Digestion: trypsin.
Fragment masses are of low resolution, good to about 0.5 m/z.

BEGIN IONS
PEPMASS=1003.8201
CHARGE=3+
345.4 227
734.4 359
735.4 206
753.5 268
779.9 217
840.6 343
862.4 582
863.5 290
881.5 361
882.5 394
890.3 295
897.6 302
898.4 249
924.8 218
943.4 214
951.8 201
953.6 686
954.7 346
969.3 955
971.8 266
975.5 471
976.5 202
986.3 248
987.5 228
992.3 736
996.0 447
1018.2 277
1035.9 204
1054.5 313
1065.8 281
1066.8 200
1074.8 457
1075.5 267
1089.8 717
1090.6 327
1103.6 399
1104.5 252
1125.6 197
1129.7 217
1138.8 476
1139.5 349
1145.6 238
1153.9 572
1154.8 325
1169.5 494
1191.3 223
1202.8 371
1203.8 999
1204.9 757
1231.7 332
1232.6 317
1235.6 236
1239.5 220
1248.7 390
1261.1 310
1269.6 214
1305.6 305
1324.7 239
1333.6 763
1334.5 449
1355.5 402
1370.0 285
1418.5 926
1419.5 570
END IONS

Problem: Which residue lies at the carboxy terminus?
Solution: It is arginine (R).

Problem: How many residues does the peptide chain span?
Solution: 28 amino acid residues.

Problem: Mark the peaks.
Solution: y3 345.4, y6 734.4, y7 862.4, y8 975.5, y9 1103.6, y10 1231.7, y19^2 1089.8, y21^2 1153.9, y23^2 1261.1, b11 986.3, b15^2 753.5, b17^2 840.6, b20^2 1018.2, b21^2 1074.8, b22^2 1138.8, b25^2 1333.6, b27^2 1418.5, b21-18^2 1065.8, b22-18^2 1129.7, b18^2 or y15^2 890.3, y6 isotope 735.4, y7 isotope 863.5, y8 isotope 976.5, y9 isotope 1104.5, y10 isotope 1232.6

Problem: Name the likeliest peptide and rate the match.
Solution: SLDSSLTGAGPEDKFSSVQQLQEMEGLR - very high